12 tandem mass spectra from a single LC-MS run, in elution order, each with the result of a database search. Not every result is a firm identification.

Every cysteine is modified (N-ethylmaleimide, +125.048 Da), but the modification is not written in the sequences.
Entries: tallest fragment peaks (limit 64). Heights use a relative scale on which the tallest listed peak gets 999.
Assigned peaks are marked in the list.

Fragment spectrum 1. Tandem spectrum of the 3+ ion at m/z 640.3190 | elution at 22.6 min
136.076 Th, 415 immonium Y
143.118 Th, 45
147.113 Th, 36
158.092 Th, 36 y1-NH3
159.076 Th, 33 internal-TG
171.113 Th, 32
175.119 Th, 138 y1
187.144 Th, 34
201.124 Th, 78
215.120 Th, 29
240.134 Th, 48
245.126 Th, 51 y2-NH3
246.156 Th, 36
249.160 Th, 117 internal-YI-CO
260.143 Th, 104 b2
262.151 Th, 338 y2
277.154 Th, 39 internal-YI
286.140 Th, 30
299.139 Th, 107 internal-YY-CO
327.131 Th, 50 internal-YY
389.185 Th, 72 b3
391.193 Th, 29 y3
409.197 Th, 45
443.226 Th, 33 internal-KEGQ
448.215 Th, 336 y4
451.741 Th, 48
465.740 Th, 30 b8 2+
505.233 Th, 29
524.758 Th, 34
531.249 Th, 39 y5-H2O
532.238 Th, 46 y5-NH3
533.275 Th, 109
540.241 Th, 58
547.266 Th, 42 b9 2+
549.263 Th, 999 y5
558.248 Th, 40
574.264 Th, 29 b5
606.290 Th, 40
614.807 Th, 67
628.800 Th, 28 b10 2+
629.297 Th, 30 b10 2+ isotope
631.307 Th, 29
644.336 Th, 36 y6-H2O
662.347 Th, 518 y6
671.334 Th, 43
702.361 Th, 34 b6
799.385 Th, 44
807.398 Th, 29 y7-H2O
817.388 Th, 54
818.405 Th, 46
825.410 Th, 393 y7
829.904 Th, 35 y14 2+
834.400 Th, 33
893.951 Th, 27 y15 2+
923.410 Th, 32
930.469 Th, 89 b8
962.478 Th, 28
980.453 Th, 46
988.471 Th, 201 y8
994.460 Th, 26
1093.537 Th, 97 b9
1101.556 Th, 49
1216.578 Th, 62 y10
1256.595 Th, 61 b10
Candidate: MKEGQKEVYYITGESR picked at isotope +1 [high, 99%]
Explained intensity: 79%
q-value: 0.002
Neutral mass: 1917.935 Da (M+1 peak)
Residues whose order the peaks leave open: G4-Q5, E7-V8

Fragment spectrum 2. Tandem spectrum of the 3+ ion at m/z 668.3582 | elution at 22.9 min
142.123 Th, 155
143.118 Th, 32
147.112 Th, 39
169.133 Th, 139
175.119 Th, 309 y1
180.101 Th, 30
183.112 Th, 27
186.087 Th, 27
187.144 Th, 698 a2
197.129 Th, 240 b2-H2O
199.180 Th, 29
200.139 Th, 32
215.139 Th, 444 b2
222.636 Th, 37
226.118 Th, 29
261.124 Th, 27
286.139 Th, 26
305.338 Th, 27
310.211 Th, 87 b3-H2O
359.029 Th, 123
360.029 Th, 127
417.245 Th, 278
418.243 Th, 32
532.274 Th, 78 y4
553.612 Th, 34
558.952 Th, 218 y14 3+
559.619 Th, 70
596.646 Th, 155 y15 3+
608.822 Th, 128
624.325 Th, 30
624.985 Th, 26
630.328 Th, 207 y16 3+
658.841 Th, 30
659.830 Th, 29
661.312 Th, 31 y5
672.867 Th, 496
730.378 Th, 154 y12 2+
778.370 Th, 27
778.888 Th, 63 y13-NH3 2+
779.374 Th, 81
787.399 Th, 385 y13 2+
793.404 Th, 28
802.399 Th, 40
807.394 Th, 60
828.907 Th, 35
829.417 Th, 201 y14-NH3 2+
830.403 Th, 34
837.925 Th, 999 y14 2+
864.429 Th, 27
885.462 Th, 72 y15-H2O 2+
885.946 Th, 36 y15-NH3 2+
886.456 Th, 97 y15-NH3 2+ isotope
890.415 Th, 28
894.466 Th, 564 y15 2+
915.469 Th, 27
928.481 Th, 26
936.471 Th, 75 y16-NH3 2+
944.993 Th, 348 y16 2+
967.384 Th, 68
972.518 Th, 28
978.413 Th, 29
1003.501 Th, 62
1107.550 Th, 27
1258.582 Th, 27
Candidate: ITITNEKGRLSQEEIDR picked at isotope +1 [high, 99%]
Explained intensity: 67%
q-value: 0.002
Neutral mass: 2002.053 Da (M+1 peak)
Residues whose order the peaks leave open: E6-Q12, E14-D16

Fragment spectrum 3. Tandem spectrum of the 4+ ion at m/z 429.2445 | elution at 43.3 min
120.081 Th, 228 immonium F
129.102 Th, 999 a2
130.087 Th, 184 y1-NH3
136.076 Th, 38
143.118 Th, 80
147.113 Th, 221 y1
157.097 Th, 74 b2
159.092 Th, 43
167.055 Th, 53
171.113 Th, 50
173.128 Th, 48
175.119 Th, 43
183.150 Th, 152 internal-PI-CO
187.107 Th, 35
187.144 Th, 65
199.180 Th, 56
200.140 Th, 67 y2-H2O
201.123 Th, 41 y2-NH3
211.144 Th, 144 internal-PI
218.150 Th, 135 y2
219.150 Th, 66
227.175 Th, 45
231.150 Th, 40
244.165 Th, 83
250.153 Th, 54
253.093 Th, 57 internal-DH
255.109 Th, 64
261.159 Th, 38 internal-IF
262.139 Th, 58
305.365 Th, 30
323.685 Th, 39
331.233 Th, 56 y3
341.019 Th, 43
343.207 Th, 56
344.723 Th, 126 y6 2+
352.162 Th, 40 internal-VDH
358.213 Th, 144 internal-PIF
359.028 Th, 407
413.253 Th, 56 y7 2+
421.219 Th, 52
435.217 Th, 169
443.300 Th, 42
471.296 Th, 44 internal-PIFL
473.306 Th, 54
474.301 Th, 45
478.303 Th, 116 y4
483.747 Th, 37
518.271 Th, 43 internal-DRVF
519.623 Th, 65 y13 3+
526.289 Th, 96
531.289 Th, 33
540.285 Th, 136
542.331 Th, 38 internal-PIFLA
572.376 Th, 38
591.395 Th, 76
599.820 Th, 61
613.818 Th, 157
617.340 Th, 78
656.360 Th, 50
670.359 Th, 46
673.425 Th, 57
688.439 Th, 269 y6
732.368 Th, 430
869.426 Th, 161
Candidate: GVDRVFVDHPIFLAK picked at isotope +1 [high, 99%]
Explained intensity: 50%
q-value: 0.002
Neutral mass: 1712.949 Da (M+1 peak)
Residues whose order the peaks leave open: G1-V2, D3-D8, P10-I11

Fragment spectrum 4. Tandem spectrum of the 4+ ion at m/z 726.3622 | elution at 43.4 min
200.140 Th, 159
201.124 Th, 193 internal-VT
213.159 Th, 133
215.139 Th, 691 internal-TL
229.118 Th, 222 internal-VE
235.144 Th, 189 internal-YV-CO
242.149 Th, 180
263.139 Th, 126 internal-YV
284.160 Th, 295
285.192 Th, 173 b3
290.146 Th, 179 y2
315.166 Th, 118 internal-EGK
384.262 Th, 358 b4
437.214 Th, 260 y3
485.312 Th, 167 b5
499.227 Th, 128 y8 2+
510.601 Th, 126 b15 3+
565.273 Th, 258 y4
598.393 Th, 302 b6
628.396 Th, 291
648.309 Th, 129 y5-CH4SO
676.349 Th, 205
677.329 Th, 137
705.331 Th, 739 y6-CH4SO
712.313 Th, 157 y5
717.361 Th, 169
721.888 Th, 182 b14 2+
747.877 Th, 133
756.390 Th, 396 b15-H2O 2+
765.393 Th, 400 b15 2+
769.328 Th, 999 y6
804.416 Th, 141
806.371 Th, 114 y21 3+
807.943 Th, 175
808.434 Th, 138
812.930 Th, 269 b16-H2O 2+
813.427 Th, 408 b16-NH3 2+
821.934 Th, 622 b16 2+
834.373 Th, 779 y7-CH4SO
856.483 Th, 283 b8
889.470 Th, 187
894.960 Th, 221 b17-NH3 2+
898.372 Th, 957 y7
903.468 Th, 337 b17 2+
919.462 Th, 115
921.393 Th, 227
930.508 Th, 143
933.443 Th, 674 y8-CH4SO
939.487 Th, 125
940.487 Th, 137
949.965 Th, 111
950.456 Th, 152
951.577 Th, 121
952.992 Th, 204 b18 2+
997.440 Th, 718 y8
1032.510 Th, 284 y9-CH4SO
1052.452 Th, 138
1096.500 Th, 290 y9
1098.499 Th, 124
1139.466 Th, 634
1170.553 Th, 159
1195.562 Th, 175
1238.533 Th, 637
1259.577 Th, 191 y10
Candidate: KGVVTLEEGKSAENSLYVVEGM(ox)QFDR picked at isotope +1 [high, 99%]
Explained intensity: 71%
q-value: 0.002
Neutral mass: 2901.420 Da (M+1 peak)
Residues whose order the peaks leave open: K1-V3, G9-N14, D25-R26

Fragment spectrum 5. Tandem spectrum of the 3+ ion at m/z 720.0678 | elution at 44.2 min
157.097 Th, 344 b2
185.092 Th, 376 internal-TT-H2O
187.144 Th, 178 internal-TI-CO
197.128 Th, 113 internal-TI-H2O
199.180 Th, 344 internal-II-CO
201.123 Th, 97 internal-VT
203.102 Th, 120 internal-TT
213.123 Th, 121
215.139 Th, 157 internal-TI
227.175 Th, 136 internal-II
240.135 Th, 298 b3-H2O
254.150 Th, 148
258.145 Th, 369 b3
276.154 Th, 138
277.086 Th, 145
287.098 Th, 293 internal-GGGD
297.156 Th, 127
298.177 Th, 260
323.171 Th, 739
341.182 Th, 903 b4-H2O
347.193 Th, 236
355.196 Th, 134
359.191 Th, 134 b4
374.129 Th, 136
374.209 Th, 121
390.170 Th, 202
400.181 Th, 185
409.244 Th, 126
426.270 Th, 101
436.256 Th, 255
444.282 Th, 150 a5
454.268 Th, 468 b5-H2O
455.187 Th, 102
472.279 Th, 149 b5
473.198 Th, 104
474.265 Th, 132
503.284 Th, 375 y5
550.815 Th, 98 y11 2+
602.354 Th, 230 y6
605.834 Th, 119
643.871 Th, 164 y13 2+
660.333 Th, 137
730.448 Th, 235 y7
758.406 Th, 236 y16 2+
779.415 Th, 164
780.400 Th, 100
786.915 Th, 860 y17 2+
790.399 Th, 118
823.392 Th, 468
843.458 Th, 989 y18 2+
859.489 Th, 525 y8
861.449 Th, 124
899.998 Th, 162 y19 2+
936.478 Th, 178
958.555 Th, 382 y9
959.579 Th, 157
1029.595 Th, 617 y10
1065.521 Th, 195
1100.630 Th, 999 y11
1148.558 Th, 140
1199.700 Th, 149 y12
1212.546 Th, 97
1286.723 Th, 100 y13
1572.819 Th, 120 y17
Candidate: GVTTIIGGGDSVAAVEKVGLADK picked at isotope +1 [high, 99%]
Explained intensity: 66%
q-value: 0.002
Neutral mass: 2157.182 Da (M+1 peak)
Residues whose order the peaks leave open: G1-V2, G8-D10, G19-K23

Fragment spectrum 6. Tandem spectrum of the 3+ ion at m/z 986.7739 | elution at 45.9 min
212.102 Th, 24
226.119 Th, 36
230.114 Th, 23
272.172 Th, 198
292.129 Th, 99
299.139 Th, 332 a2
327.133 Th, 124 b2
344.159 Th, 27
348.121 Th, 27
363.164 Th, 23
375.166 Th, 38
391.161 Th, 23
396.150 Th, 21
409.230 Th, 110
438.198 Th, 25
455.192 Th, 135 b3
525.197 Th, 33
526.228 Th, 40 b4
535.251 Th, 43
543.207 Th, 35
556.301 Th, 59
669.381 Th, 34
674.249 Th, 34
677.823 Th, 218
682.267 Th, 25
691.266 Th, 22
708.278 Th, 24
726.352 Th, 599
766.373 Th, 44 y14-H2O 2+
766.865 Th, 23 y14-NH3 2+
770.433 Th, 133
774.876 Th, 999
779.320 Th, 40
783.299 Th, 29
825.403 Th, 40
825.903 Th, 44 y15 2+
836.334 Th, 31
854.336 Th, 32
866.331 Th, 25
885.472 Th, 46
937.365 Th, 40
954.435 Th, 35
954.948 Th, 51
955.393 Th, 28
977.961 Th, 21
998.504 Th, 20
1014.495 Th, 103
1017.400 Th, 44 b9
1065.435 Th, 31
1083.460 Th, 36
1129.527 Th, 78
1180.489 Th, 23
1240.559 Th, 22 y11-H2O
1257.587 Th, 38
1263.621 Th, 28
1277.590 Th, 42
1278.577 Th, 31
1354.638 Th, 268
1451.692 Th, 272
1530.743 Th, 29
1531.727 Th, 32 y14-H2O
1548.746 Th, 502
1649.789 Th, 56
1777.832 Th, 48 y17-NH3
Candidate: YYQAGSSEMFGSTPPPQSESSPFHPRS [low, 60%]
Neutral mass: 2957.300 Da

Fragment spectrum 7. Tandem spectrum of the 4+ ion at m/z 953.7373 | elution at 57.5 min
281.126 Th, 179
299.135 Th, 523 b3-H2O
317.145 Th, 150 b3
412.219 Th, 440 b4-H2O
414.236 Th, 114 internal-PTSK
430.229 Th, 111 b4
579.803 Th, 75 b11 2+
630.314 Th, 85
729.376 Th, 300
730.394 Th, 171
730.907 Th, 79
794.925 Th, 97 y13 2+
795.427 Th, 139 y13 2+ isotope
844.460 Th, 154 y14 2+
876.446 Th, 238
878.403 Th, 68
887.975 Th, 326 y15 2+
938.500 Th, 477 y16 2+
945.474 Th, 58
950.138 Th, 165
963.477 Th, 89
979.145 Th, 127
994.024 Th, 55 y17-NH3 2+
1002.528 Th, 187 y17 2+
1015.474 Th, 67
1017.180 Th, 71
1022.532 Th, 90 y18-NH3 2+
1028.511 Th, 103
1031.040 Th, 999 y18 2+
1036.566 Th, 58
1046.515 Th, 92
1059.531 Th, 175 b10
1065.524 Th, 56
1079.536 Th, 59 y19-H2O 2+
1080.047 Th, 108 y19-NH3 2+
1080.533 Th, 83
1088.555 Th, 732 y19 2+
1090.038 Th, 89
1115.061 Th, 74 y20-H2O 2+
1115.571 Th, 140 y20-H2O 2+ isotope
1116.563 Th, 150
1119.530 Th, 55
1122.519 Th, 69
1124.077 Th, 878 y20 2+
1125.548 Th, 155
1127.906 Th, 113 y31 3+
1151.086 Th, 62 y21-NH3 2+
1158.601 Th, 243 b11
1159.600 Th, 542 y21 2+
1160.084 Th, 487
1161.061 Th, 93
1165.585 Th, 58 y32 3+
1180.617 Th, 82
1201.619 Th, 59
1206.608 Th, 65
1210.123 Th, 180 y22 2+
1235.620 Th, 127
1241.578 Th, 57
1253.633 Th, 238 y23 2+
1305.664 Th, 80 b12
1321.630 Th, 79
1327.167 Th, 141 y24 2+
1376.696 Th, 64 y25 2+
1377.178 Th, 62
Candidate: NTTLPTSKSEVFSTAADGQTSVEINVLQGEREFVR picked at isotope +1 [fairly high, 90%]
Explained intensity: 68%
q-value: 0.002
Neutral mass: 3810.920 Da (M+1 peak)
Residues whose order the peaks leave open: N1-T3, P5-E10, E23-R35

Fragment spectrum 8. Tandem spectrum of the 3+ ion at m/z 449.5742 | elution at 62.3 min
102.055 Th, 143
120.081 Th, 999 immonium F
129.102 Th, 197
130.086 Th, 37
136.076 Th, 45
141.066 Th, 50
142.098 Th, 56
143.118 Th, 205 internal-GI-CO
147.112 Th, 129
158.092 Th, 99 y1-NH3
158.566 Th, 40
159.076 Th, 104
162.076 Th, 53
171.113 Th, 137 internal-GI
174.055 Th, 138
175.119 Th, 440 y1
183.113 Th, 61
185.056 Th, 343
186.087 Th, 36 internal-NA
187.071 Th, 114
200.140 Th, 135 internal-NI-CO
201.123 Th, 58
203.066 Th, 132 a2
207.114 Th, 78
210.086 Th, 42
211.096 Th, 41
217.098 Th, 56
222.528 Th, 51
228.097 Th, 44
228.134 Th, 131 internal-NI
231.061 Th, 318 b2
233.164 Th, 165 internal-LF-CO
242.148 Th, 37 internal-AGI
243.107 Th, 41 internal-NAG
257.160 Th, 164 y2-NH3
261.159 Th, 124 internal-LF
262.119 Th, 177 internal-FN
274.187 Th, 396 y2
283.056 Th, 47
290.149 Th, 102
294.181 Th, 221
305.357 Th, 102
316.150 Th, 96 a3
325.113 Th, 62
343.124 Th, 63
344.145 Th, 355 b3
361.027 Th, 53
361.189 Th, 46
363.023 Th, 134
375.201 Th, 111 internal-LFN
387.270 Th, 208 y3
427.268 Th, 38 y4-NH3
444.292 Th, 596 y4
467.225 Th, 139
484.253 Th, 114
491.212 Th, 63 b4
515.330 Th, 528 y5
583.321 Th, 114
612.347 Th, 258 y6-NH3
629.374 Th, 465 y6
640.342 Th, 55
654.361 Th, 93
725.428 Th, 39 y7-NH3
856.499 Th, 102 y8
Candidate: DDLFNINAGIVR [high, 99%]
Explained intensity: 67%
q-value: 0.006
Neutral mass: 1345.701 Da
Residues whose order the peaks leave open: N5-I6

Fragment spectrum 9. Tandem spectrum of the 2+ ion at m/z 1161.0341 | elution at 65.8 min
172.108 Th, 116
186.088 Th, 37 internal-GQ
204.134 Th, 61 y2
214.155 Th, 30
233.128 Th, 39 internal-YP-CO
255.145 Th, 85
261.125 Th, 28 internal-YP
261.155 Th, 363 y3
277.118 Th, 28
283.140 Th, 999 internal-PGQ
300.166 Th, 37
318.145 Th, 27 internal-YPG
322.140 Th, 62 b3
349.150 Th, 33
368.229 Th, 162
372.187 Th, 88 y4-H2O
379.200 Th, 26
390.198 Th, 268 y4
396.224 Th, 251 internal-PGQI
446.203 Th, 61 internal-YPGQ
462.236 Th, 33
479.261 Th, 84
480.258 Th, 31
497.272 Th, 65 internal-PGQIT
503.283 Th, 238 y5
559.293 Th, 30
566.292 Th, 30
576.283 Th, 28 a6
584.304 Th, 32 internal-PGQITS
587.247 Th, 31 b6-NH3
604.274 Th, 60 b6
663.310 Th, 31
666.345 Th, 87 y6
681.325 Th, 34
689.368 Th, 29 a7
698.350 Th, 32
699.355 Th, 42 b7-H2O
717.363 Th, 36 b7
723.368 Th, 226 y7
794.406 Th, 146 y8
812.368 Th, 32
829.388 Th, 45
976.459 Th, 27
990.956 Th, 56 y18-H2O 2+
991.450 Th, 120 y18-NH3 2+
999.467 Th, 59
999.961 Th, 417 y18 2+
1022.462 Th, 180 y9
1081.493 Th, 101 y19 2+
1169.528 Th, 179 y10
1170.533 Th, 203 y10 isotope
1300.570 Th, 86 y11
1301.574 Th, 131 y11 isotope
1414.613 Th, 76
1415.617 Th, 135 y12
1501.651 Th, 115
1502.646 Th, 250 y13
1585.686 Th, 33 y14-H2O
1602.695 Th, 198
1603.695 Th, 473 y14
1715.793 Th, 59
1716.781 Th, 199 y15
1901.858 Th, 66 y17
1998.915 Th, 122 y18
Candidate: SAYPGQITSN(deam)MFCAGYLEGGK picked at isotope +1 [fairly high, 85%]; SAYPGQITSNMFCAGYLEGGK picked at isotope +2 [very low, 5%]
The extra dalton could be deamidation or an isotope peak.
Explained intensity: 81%
Neutral mass: 2320.054 Da (M+1 peak)
Residues whose order the peaks leave open: S1-A2, G5-Q6, G20-K21

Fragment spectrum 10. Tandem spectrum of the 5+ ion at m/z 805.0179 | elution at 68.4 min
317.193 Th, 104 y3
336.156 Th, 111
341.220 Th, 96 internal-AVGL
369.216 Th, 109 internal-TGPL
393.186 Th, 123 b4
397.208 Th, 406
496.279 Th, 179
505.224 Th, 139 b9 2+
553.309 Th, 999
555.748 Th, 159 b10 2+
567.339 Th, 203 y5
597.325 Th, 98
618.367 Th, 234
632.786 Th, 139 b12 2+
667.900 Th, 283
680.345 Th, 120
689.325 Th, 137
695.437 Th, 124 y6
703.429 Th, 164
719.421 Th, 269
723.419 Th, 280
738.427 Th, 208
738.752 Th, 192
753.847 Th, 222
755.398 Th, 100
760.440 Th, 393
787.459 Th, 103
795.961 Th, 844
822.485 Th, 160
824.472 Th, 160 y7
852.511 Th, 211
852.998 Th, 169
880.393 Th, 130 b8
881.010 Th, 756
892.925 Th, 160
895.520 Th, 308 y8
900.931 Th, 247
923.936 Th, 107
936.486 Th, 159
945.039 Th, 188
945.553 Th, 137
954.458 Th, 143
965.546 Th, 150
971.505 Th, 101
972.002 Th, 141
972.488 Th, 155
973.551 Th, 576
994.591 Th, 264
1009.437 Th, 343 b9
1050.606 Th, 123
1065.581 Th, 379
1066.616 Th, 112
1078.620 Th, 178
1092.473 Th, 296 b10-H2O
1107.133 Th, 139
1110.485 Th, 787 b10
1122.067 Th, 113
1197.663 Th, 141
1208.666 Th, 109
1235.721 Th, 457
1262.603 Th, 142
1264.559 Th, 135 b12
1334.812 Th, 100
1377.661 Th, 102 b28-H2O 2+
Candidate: TPGHPENFETPGVEVTTGPLGQGIAN(deam)AVGLALAEKHLAAR [low, 40%]; TPGHPENFETPGVEVTTGPLGQGIANAVGLALAEKHLAAR picked at isotope +1 [very low, 35%]; TPGHPENFETPGVEVTTGPLGQ(deam)GIANAVGLALAEKHLAAR [very low, 15%]
The extra dalton could be deamidation or an isotope peak.
Neutral mass: 4020.053 Da

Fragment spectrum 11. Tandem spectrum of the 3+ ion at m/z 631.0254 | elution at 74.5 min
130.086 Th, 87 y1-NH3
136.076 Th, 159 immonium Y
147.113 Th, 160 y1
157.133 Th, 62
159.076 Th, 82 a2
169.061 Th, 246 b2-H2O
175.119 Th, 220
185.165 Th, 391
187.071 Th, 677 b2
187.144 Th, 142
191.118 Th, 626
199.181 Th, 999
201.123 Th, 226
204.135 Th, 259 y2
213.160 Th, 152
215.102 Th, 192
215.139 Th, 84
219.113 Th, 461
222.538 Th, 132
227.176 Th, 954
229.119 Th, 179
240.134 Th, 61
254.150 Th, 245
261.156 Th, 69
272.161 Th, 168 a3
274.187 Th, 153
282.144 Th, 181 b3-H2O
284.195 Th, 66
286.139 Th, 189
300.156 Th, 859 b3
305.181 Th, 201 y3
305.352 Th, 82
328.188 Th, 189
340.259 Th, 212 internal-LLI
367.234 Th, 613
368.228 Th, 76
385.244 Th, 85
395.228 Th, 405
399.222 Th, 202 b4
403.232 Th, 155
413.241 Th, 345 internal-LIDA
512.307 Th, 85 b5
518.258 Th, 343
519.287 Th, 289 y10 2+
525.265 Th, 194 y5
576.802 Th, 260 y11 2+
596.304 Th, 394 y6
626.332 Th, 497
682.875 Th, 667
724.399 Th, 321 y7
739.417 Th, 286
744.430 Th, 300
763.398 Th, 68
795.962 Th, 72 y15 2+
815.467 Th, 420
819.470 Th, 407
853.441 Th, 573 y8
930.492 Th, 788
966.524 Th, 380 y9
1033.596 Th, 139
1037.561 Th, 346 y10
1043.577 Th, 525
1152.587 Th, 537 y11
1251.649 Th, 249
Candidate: EGLVLLIDAIEKAGYTGK picked at isotope +1 [high, 99%]
Explained intensity: 38%
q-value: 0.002
Neutral mass: 1890.054 Da (M+1 peak)
Residues whose order the peaks leave open: E1-G2, G14-Y15

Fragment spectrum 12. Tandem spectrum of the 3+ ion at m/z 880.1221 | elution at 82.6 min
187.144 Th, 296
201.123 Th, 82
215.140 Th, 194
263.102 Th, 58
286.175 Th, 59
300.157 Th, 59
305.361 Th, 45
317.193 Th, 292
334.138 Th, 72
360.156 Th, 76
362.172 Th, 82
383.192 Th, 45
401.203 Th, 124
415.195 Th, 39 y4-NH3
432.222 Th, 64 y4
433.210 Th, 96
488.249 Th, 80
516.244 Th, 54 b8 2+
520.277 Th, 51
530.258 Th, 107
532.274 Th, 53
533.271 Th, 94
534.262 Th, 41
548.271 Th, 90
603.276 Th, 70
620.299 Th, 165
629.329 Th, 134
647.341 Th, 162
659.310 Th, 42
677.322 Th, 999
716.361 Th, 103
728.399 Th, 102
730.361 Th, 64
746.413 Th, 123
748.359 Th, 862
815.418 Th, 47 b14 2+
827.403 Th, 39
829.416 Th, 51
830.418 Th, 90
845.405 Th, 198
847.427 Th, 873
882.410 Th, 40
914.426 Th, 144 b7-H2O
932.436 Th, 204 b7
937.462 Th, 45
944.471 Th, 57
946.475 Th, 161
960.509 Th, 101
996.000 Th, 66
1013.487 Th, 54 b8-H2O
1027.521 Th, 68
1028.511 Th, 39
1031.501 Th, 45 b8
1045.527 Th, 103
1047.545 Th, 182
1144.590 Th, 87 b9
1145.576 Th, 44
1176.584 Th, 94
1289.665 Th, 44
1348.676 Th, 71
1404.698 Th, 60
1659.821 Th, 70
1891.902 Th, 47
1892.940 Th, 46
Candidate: TDACFIRVIGSELVQKYVGEGAR picked at isotope +2 [low, 55%]
Neutral mass: 2637.344 Da (M+2 peak)

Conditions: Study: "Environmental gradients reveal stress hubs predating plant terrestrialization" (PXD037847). The study exposed the streptophyte alga Mesotaenium endlicherianum to a grid of temperature and light conditions and profiled gene expression by RNA-seq to find conserved stress-response hubs. Proteomics was used on lipid droplets isolated from cultured cells to characterise lipid droplet proteins. Conditions of this sample: organism: Mesotaenium endlicherianum; medium: Woods Hole medium; time: 23 days growth; setting: 22 °C, 70-80 µmol photons m-2 s-1. Cleavage enzyme: trypsin. MS/MS on Q Exactive HF, fragmentation by HCD.